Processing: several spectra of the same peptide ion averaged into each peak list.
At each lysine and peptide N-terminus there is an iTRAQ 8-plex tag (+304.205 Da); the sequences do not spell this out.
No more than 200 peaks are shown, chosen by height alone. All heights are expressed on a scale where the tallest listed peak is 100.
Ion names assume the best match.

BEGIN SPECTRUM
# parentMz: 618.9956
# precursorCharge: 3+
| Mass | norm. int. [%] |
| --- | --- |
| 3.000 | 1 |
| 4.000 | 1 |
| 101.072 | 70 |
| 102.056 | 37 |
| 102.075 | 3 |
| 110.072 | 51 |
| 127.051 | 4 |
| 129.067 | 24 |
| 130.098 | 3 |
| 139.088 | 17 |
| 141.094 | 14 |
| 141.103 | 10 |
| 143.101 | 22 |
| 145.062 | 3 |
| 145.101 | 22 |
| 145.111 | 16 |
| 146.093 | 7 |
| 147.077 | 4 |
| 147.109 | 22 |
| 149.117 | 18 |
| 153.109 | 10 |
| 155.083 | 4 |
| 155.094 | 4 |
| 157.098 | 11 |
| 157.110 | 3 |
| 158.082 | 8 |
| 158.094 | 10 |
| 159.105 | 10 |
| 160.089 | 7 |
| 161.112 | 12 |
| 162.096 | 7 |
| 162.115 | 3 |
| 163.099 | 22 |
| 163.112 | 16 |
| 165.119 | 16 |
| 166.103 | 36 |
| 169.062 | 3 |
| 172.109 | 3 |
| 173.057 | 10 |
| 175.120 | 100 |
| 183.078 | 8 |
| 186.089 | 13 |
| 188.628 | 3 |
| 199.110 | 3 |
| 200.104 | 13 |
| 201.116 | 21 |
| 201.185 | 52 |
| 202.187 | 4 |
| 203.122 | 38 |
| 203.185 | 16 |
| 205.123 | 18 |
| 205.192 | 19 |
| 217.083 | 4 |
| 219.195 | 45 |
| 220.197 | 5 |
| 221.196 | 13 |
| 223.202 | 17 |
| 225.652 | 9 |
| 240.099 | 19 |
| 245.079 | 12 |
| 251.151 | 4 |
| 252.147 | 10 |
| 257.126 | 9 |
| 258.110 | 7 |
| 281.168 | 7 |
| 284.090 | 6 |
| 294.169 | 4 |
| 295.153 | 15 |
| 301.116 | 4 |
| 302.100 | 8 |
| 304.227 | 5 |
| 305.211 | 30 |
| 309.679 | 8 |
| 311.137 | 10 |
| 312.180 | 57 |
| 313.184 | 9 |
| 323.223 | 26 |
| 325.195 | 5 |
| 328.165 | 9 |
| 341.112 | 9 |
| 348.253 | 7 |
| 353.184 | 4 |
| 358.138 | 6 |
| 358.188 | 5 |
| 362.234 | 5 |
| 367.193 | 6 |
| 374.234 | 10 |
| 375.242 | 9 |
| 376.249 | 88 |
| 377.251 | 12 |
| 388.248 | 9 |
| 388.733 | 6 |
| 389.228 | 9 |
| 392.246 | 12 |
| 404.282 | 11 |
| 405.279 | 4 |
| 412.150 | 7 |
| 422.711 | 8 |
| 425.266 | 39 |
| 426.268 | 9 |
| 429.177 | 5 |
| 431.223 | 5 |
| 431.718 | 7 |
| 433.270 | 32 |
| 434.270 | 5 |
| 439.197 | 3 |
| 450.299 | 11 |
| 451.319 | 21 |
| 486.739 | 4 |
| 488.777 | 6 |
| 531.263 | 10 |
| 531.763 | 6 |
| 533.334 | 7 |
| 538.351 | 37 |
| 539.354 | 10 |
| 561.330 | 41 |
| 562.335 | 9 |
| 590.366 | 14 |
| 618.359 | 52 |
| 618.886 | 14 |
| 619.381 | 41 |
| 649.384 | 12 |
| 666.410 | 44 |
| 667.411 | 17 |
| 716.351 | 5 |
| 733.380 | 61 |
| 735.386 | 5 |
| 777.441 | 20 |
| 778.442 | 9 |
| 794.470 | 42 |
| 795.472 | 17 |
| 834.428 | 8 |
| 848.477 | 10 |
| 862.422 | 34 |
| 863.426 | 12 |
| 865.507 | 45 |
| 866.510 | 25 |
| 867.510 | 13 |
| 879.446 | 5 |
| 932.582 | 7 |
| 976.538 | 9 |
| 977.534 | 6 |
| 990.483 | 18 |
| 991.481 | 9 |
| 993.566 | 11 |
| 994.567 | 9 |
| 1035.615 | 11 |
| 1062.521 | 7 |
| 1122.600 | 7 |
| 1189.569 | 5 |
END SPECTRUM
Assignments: 101.072 Imm-Q | 102.056 Imm-E | 102.075 Imm-Q 13C | 110.072 Imm-H | 145.062 int(GD-CO) | 157.110 y(1)-H2O | 158.094 y(1)-NH3 | 172.109 int(QA-CO) | 173.057 int(GD) | 175.120 y(1) | 186.089 int(GQ) | 200.104 int(QA) | 217.083 int(DE-CO) | 240.099 int(EQ-H2O) | 245.079 int(DE) | 251.151 int(IH) | 257.126 int(QQ) | 258.110 int(EQ) | 284.090 int(GDE-H2O) | 294.169 y(2)-H2O | 295.153 y(2)-NH3 | 301.116 int(QGD) | 302.100 int(GDE) | 305.211 whole tag | 312.180 y(2) | 313.184 y(2) 13C | 325.195 y(5)-NH3^2 | 328.165 int(QAQ) | 348.253 a(1) | 358.138 int(GQGD) | 376.249 b(1) | 377.251 b(1) 13C | 389.228 y(6)-NH3^2 | 405.279 a(2) | 425.266 y(3) | 426.268 y(3) 13C | 433.270 b(2) | 434.270 b(2) 13C | 488.777 y(8)-NH3^2 | 533.334 a(3) | 538.351 y(4) | 539.354 y(4) 13C | 561.330 b(3) | 562.335 b(3) 13C | 649.384 y(5)-NH3 | 666.410 y(5) | 667.411 y(5) 13C | 716.351 b(5)-NH3 | 733.380 b(5) | 777.441 y(6)-NH3 | 778.442 y(6)-NH3 13C | 794.470 y(6) | 795.472 y(6) 13C | 834.428 a(6) | 848.477 y(7)-NH3 | 862.422 b(6) | 863.426 b(6) 13C | 865.507 y(7) | 866.510 y(7) 13C | 867.510 y(7) 13C2 | 976.538 y(8)-NH3 | 977.534 y(8)-NH3 13C | 990.483 b(7) | 991.481 b(7) 13C | 993.566 y(8) | 994.567 y(8) 13C | 1122.600 y(9) | 1189.569 b(9)
Assignment: AGQGDEQAQQLIHR
How sure: 99%
Next best: nothing close
Chemical formula: C70[13C]7H127N26[15N]O26; Monoisotopic mass: 1853.9651 Da; Explained intensity: 56%; Species: Escherichia coli; Stretches of unproven order: G4-D5

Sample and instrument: The origin of the sample is Escherichia coli. Ions fragmented via HCD.